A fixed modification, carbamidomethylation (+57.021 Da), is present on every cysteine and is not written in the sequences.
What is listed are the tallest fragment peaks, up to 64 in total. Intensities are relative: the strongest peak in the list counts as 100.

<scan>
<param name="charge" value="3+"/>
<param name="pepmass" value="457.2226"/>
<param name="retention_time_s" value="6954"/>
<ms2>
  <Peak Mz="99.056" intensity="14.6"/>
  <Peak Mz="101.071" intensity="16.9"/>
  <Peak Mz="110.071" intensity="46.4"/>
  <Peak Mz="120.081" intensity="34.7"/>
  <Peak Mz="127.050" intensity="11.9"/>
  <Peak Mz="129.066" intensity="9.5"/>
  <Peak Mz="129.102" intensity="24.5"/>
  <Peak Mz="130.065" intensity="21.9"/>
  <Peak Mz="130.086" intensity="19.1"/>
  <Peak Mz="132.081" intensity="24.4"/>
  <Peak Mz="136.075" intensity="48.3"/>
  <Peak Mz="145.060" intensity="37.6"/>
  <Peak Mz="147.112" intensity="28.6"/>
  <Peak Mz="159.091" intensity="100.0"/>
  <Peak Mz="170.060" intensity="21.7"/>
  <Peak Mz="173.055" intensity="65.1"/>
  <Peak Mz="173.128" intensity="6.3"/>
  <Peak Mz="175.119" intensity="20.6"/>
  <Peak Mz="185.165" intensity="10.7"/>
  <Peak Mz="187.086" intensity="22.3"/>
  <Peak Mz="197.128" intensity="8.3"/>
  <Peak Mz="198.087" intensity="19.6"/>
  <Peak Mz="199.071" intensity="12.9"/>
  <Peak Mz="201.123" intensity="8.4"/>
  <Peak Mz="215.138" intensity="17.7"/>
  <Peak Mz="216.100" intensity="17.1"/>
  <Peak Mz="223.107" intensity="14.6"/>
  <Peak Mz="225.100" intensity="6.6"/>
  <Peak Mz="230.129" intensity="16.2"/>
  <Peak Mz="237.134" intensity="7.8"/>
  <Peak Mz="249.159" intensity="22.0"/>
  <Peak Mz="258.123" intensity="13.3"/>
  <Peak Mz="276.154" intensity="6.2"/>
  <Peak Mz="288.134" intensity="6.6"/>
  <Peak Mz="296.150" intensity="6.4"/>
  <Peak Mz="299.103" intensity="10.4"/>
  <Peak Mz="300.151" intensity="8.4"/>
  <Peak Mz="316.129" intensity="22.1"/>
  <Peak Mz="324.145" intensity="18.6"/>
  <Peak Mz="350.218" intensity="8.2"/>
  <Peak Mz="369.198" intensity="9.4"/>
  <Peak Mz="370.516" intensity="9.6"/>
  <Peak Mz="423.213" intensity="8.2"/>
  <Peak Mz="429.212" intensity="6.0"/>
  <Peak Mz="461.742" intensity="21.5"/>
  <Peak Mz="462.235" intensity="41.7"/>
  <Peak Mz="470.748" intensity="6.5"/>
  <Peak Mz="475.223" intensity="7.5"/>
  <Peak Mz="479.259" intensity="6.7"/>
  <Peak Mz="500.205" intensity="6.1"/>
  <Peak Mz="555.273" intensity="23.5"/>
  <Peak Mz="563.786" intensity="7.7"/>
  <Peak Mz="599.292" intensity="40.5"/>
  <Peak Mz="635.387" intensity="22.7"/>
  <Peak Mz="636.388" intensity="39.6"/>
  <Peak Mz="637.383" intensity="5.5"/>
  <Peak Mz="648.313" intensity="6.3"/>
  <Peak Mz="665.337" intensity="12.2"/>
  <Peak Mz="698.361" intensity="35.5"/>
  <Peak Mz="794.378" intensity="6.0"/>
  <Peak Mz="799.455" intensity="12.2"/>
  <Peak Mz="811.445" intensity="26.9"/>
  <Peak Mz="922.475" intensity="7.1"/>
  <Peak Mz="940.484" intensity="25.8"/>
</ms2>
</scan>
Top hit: N[Deamidated]GAWEIVHWEK
Confidence: highly likely, 95%
Competing matches: none
Molecular formula: C64H88N16O18
Monoisotopic mass: 1368.6463 Da
Intensity explained: 61%
Backbone bonds with an ion: 9 of 10
Protein match: Phospholipid-transporting ATPase IA (Atp8a1, P70704)
Neutral mass: 1368.646 Da
Annotation:
immonium W: 159.091
b2: 173.055
immonium H: 110.071
y3: 462.235
y4: 599.292
a2: 145.060
y5: 698.361
y1: 147.112
y6: 811.445
y7: 940.484
y1-H2O: 129.102
y8-NH3^2: 555.273
int WE: 316.129
y7-H2O^2: 461.742
y1-NH3: 130.086
int HW: 324.145
a3: 216.100
int GA-CO: 101.071
int AW-CO: 230.129
y3-NH3^2: 223.107
int AW: 258.123
int GA: 129.066
y4^2: 300.151
int VHW: 423.213
int IVH: 350.218
int VH: 237.134
y8^2: 563.786
y7-H2O: 922.475
int EIVH: 479.259
int WE-CO: 288.134
y7^2: 470.748
int HW-CO: 296.150
y2: 276.154
int WEI: 429.212

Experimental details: Sample: Mus musculus. Peptides were produced with trypsin as the protease. MS instrument: Q Exactive Plus | fragmentation: HCD.